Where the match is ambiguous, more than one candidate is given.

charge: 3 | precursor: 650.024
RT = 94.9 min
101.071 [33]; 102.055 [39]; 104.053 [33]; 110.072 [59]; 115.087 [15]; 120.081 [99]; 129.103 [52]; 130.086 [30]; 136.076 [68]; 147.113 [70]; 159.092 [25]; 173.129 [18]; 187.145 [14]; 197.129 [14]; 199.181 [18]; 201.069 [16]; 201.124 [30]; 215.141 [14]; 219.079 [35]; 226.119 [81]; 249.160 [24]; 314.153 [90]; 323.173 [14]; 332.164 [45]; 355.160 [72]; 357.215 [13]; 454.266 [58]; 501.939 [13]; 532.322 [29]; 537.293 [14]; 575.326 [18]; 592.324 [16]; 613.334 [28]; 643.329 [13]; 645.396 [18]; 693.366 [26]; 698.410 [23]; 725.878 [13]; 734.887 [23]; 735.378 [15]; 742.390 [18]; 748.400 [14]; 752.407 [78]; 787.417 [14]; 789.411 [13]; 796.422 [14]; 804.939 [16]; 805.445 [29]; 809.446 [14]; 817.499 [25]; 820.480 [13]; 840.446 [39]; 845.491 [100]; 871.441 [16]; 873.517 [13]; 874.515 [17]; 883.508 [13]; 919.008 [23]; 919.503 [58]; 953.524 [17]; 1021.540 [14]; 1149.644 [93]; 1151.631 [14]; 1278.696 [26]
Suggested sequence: MSIIPQEPVLFTGTMRK
Certainty: 0.90
Mods: none
Chemical formula: C87H146N22O24S2
Explained intensity: 46%
Backbone bonds with an ion: 10 of 16
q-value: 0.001
Protein: ATP-binding cassette sub-family C member 4 (Abcc4, E9Q236)
Taxon: Mus musculus
Marked peaks: {"147.113": "y_1", "592.324": "y_5", "693.366": "y_6", "840.446": "y_7", "953.524": "y_8", "1149.644": "y_10", "575.326": "y_10^2", "1278.696": "y_11", "752.407": "y_13^2", "219.079": "b_2", "332.164": "b_3", "129.103": "y_1-H2O", "130.086": "y_1-NH3", "201.069": "b_2-H2O", "314.153": "b_3-H2O", "355.160": "PQE internal", "101.071": "immonium Q", "102.055": "immonium E", "104.053": "immonium M", "120.081": "immonium F"}

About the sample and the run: The analysed material came from Mus musculus. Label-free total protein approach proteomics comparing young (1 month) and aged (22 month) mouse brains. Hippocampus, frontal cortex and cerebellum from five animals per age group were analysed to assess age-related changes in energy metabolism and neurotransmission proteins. Sample details: strain: C57BL/10J; extract: SDS lysate, MED FASP LysC and trypsin digest. Proteins were proteolysed with trypsin. Instrument: Q Exactive HF, HCD.